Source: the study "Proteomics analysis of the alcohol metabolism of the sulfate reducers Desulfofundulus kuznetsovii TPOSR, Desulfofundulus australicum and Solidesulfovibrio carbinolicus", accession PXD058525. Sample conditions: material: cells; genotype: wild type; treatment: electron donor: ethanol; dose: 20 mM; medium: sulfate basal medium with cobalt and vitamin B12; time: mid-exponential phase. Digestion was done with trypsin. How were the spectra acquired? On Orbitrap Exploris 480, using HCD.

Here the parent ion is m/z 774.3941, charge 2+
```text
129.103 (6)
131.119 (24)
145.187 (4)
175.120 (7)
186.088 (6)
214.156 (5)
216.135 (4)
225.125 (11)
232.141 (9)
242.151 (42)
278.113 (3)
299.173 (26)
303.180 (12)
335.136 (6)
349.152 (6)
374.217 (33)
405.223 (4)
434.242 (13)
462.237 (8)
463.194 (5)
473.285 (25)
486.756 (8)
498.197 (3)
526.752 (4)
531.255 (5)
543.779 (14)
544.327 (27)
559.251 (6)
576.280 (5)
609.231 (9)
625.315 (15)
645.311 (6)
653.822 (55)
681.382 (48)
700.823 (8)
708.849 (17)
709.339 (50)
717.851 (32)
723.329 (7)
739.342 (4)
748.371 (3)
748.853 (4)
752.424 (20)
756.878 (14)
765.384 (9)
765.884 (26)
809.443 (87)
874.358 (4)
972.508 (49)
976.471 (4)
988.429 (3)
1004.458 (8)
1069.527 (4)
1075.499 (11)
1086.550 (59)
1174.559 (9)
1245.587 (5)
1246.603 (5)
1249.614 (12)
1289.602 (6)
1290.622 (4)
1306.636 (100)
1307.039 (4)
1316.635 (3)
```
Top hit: IQGYNYGAHAVAAGR (confidence 99%)
Chemical formula: C68H102N22O20 | Calculated mass: 1546.7641 Da | Error: +6.2 ppm | Protein match: FMN-binding glutamate synthase family protein (C3Y92_08075, A0A4P6HPT4) | Protein positions: 76-90 | Neutral mass: 1546.774 Da
Fragment assignments: y1 (175.120) | int. QG (186.088) | a2 (214.156) | b2-NH3 (225.125) | y2 (232.141) | b2 (242.151) | int. YN (278.113) | b3 (299.173) | y3 (303.180) | int. GYN (335.136) | int. QGY (349.152) | y4 (374.217) | y9^2 (405.223) | a4 (434.242) | b4 (462.237) | int. QGYN (463.194) | y5 (473.285) | y10^2 (486.756) | y11^2 (543.779) | y6 (544.327) | b5-NH3 (559.251) | b5 (576.280) | y12^2 (625.315) | y13-NH3^2 (645.311) | y13^2 (653.822) | y7 (681.382) | y14-NH3^2 (709.339) | y14^2 (717.851) | b6 (739.342) | y8 (752.424) | precursor-H2O^2 (765.384) | precursor-NH3^2 (765.884) | y9 (809.443) | y10 (972.508) | a9 (976.471) | b9 (1004.458) | y11-NH3 (1069.527) | b10 (1075.499) | y11 (1086.550) | y12 (1249.614) | y13-NH3 (1289.602) | y13 (1306.636) | b13 (1316.635)